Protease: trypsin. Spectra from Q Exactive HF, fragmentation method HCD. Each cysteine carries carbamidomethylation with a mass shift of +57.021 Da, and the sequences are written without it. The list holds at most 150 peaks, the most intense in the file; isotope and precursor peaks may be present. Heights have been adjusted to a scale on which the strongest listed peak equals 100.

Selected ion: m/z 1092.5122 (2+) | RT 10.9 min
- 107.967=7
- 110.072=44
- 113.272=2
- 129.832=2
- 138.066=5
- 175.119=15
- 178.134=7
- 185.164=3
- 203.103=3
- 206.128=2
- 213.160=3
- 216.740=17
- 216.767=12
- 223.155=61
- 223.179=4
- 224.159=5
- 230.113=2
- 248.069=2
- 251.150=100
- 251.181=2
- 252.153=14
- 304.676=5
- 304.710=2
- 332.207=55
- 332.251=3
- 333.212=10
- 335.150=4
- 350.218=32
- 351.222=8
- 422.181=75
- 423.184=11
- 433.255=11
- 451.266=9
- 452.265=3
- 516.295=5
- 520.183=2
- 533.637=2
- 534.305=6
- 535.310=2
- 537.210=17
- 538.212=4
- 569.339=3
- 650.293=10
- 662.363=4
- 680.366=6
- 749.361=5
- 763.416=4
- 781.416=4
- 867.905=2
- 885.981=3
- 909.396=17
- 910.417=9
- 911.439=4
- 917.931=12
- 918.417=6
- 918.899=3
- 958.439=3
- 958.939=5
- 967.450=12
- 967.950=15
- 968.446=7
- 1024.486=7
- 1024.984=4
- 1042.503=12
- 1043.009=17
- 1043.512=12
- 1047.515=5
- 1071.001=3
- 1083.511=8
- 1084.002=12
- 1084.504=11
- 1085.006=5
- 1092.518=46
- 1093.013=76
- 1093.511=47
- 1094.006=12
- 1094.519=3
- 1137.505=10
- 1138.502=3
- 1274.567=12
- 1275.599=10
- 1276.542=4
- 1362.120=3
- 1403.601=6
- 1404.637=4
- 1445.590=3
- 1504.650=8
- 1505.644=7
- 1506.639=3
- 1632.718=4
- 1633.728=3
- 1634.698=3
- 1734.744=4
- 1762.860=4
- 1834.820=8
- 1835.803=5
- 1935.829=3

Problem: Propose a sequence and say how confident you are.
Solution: HLVTTQTEHK[Succinyl]CVLDSCR
ID confidence: confident, 99%

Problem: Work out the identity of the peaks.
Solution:
175.119 y1
335.150 y2
422.181 y3
537.210 y4
650.293 y5
749.361 y6
909.396 y7
1137.505 y8
1274.567 y9
1403.601 y10
1504.650 y11
1632.718 y12
1834.820 y14
967.450 y15^2
251.150 b2
350.218 b3
451.266 b4
680.366 b6
781.416 b7
1047.515 b9
1762.860 b14
520.183 y4-NH3
958.439 y15-H2O^2
958.939 y15-NH3^2
332.207 b3-H2O
433.255 b4-H2O
534.305 b5-H2O
662.363 b6-H2O
763.416 b7-H2O
223.155 a2
1083.511 prec-H2O^2
1084.002 prec-NH3^2
1092.518 prec^2
185.164 internal LV-CO
203.103 internal TT
213.160 internal LV
230.113 internal TQ
248.069 internal SC
110.072 Imm-H
224.159 a2+i
252.153 b2+i
333.212 b3-H2O+i
351.222 b3+i
423.184 y3+i
535.310 b5-H2O+i
538.212 y4+i
967.950 y15^2+i
968.446 y15^2+2i
1084.504 prec-NH3^2+i
1085.006 prec-NH3^2+2i
1093.013 prec^2+i
1093.511 prec^2+2i
1094.006 prec^2+3i
1138.502 y8+i
1505.644 y11+i
1506.639 y11+2i
1633.728 y12+i

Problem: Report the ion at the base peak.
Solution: m/z 251.150 is identified as b2, representing the first 2 residues (HL), charge 1+.